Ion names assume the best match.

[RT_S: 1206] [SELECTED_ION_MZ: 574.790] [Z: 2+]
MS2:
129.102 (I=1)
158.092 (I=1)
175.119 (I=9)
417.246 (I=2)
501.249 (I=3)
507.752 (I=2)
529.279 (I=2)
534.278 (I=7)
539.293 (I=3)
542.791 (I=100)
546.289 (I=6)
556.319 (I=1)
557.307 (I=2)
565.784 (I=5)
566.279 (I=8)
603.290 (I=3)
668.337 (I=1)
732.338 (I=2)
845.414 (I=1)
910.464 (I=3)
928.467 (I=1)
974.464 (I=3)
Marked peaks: [(175.12, "y1 +R"), (417.25, "y3 +LE"), (546.29, "y4 +E"), (603.29, "b5"), (732.34, "b6 +E"), (845.41, "b7 +L"), (974.46, "b8 +E"), (158.09, "y1-NH3"), (928.47, "y8-CH4SO"), (539.29, "b5-CH4SO"), (668.34, "b6-CH4SO"), (910.46, "b8-CH4SO"), (542.79, "precursor-CH4SO²⁺"), (565.78, "precursor-H2O²⁺"), (566.28, "precursor-NH3²⁺")]
Match: RLM[+15.9949]ADELER 99%
Modified residues: oxidation on M3
Theoretical neutral mass: 1147.5656 Da
Measured neutral mass: 1147.565 Da

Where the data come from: Sample conditions: run type: standard; material: synthetic tryptic peptide pool. Spectra were acquired by HCD fragmentation; the instrument was Orbitrap Fusion ETD. These are synthetic peptides, not a digest.